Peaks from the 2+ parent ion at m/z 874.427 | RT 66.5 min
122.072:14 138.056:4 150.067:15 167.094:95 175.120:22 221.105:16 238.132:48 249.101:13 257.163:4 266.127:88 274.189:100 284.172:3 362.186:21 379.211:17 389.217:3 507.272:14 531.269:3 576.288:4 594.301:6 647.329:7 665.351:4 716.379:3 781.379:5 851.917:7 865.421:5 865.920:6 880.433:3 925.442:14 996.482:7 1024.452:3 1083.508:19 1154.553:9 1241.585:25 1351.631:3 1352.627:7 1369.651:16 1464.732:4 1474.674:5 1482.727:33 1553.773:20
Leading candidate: [Carbamidomethyl]-HALQSASAGSGSFTDVR
Probability: 0.50
Not ruled out: H[Carbamidomethyl]ALQSASAGSGSFTDVR (0.35)
These differ only in where the modification sits.
Source protein: Fibronectin (Fn1, P11276) | Protein positions: 274-290 | Species: Mus musculus | Neutral mass: 1746.839 Da
Identified fragments (top candidate): y_1 at 175.120, y_2 at 274.189, y_3 at 389.217, y_9 at 925.442, y_10 at 996.482, y_11 at 1083.508, y_12 at 1154.553, y_13 at 1241.585, y_14 at 1369.651, y_15 at 1482.727, y_16 at 1553.773, b_2 at 266.127, b_3 at 379.211, b_4 at 507.272, b_5 at 594.301, b_9 at 880.433, b_15 at 1474.674, y_2-NH3 at 257.163, y_14-H2O at 1351.631, y_14-NH3 at 1352.627, b_5-H2O at 576.288, b_6-H2O at 647.329, a_1 at 167.094, a_2 at 238.132, precursor-H2O²⁺ at 865.421, precursor-NH3²⁺ at 865.920

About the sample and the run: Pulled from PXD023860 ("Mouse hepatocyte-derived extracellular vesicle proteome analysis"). Sample source (organism): Mus musculus. Sample conditions: strain: AML12; material: extracellular vesicles from hepatocyte conditioned medium; genotype: wild type; medium: serum-free medium; time: 48 h conditioning; extract: ultracentrifugation EV pellet. Peptides were produced with trypsin as the protease. These spectra were measured on Q Exactive.